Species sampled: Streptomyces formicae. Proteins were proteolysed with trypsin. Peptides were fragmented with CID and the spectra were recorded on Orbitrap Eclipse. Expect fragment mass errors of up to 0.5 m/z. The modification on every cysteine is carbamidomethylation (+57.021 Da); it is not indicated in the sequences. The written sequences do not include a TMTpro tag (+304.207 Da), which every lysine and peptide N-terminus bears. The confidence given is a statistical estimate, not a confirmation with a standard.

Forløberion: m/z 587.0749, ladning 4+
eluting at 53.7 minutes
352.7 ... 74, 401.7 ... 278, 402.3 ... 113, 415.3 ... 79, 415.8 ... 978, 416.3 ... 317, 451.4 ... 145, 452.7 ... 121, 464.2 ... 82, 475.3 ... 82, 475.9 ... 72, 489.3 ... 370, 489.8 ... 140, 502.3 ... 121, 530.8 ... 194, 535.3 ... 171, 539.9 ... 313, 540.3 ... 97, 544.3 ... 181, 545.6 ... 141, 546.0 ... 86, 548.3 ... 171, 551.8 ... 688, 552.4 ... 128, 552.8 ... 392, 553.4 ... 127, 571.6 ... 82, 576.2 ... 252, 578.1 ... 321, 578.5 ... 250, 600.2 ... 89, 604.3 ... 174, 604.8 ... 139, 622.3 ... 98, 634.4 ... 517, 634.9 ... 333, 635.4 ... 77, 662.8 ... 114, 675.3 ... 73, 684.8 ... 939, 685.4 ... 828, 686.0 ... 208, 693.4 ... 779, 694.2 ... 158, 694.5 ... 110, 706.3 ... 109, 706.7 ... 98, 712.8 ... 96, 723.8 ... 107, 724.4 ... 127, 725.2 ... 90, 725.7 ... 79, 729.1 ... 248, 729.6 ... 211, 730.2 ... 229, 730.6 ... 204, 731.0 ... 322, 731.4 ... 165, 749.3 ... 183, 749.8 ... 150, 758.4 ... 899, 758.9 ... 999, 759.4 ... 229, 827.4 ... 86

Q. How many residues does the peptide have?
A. Residues: 15.

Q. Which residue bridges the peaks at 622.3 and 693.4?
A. Observed difference: 71.1. Matching residue: alanine (A). Residue mass: 71.0.

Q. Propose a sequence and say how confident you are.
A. TESAHFTYTVAERPK, probability 99%

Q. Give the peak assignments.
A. 352.7: y3^2, 415.8: b5^2, 451.4: y1, 489.3: b6^2, 535.3: b2, 539.9: b7^2, 548.3: y2, 551.8: y11^3, 604.3: b3-H2O or y13^3, 622.3: b3, 634.4: y8^2, 675.3: b4-H2O, 684.8: y9^2, 693.4: b4, 758.9: y10^2